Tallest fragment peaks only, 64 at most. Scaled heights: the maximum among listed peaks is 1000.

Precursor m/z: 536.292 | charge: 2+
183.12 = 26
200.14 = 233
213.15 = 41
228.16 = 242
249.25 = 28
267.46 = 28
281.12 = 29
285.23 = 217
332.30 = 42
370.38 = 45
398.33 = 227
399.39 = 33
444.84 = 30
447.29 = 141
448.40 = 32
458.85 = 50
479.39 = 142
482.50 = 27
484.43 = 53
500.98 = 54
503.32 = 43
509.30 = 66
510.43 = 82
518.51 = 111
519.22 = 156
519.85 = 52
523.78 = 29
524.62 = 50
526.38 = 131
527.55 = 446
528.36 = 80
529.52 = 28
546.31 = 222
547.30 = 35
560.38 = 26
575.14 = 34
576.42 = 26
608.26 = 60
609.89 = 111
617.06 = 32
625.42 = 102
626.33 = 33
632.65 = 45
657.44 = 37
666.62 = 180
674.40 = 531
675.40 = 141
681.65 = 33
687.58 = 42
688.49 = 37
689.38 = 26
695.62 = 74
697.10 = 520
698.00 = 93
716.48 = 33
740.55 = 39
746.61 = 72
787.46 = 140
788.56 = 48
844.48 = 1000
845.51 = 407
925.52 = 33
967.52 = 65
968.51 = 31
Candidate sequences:
1. NLGLQVDNAK, confident
Matched intensity: 65%
Neutral mass: 1070.569 Da
Residues whose order the peaks leave open: N8-A9
Identified fragments: {"844.48": "y8", "674.40": "y6", "527.55": "prec-H2O^2", "845.51": "y8+i", "228.16": "b2", "200.14": "a2 or y2-H2O", "398.33": "b4", "546.31": "y5", "285.23": "b3", "479.39": "y9^2", "675.40": "y6+i", "447.29": "y4", "787.46": "y7", "526.38": "b5", "625.42": "b6", "509.30": "b5-NH3", "788.56": "y7+i", "370.38": "a4", "332.30": "y3", "740.55": "b7", "657.44": "y6-NH3", "547.30": "y5+i", "399.39": "b4+i", "925.52": "b9", "626.33": "b6+i", "448.40": "y4+i"}

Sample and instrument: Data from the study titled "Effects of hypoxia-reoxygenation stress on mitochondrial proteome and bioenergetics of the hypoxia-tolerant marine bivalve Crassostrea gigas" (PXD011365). Sampled organism(s): Magallana gigas. Sample conditions: material: gill mitochondria; extract: phosphoprotein-enriched mitochondrial proteins. Protein digestion was performed with trypsin. Fragment m/z values are accurate only to about 0.5.